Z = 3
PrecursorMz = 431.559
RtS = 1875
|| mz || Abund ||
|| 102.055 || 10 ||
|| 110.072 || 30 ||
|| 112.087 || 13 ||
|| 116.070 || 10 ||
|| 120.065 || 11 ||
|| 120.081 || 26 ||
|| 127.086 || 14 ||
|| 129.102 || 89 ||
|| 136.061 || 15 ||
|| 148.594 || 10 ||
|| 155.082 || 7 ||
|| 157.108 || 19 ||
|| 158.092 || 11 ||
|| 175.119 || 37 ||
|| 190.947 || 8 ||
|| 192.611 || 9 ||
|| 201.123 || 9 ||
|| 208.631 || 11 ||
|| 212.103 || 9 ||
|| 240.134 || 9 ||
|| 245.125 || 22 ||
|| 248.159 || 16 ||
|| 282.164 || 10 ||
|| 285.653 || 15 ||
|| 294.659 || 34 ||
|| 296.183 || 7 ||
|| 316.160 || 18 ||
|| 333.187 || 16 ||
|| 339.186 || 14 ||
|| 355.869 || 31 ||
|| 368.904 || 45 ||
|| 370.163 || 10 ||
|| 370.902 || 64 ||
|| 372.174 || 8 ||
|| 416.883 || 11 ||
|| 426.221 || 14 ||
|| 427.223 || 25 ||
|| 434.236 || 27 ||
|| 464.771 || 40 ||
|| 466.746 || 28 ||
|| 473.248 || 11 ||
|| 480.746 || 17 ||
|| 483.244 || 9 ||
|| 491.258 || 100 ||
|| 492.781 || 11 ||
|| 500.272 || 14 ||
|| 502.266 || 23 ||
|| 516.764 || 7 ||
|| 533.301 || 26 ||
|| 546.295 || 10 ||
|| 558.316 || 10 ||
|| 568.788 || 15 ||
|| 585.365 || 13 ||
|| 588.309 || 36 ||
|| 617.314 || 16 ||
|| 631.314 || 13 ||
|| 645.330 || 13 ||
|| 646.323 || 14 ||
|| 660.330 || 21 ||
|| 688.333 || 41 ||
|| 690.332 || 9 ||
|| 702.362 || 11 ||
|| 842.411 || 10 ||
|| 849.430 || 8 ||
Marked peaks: 175.12 = y1, 333.19 = y3, 434.24 = y4, 491.26 = y5, 588.31 = y6, 294.66 = y6 2+, 645.33 = y7, 702.36 = y8, 849.43 = y9, 568.79 = y11 2+, 157.11 = b2 2+, 480.75 = b9 2+, 158.09 = y1-NH3, 245.13 = y2-NH3, 316.16 = y3-NH3, 473.25 = y5-H2O, 285.65 = y6-H2O 2+, 296.18 = b2-NH3, 148.59 = b2-NH3 2+, 427.22 = b3-NH3, 631.31 = b5-NH3, 688.33 = b6-NH3, 842.41 = b8-NH3, 127.09 = int. GP-CO, 155.08 = int. GP, 212.10 = int. GGP, 112.09 = immonium R-NH3, 120.08 = immonium F
Peptide call: RRMFGGPGTASR 99%
Modifications: none
Elemental formula: C53H89N21O15S
Intensity explained: 46%
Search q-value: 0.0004
Source protein: Vimentin (VIM, P08670)
Location: 12-23
Taxon: Homo sapiens
Residues whose order the peaks leave open: A10-S11

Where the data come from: The biological source of the sample is Homo sapiens. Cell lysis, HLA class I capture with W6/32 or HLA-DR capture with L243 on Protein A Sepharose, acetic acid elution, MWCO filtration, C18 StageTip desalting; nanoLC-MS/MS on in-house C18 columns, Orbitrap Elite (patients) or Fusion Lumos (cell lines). Conditions of this sample: material: peripheral blood mononuclear cells; clinical group: acute myeloid leukemia; extract: HLA-bound peptides (immunoprecipitation). Prep note: protease digestion skipped. Ions fragmented via HCD.